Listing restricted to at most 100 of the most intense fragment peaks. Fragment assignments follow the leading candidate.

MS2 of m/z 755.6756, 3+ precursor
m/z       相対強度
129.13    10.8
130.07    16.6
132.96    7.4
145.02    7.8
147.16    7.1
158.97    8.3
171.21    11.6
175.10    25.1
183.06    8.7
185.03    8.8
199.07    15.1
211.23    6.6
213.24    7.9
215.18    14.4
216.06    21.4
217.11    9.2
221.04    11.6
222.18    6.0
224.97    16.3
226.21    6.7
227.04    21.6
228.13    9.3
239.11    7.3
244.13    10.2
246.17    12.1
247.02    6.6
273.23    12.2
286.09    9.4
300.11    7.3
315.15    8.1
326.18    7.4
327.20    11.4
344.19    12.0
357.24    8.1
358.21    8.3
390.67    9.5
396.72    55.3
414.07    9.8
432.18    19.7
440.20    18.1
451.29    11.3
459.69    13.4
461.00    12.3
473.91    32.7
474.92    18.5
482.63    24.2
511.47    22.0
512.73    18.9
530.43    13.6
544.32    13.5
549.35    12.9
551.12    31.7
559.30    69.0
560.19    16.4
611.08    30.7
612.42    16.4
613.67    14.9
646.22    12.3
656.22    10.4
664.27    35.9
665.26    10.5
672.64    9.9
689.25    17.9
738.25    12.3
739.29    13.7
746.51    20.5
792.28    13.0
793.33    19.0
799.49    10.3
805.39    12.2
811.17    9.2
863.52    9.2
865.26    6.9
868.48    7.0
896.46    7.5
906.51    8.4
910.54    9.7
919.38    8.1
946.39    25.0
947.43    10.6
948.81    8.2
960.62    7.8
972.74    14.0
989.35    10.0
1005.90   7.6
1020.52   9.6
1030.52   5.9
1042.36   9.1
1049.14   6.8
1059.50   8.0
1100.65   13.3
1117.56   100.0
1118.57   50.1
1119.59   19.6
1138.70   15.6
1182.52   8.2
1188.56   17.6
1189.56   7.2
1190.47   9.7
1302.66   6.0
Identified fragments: 147.16: y1 | 689.25: y5 | 919.38: y7 | 1020.52: y8 | 1117.56: y9 | 559.30: y9^2+ | 1188.56: y10 | 551.12: b5 | 664.27: b6 | 792.28: b7 | 863.52: b8 | 130.07: y1-NH3 | 646.22: b6-H2O | 946.39: b9-H2O | 530.43: b10-H2O^2+ | 132.96: a1 | 396.72: b7^2+ or y10^3+ | 665.26: b6 isotope | 947.43: b9-H2O isotope | 1118.57: y9 isotope | 1189.56: y10 isotope
Suggested sequence: C(cam)M(ox)GGEIQATLAPTDDEERQK
ID confidence: 99%
Chemical formula: C90H149N27O37S2
Backbone bonds with an ion: 10 of 19
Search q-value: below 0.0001
Protein: Fructose-1,6-bisphosphatase (glpX, I7FJN7)
Protein positions: 251-270
Taxon: Mycolicibacterium smegmatis

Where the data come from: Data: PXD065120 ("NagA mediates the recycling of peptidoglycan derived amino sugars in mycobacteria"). Taxonomy: Mycolicibacterium smegmatis. Protease for the digest: trypsin. The data come from Orbitrap Fusion. Low-resolution MS/MS; allow 0.5 m/z on fragment masses.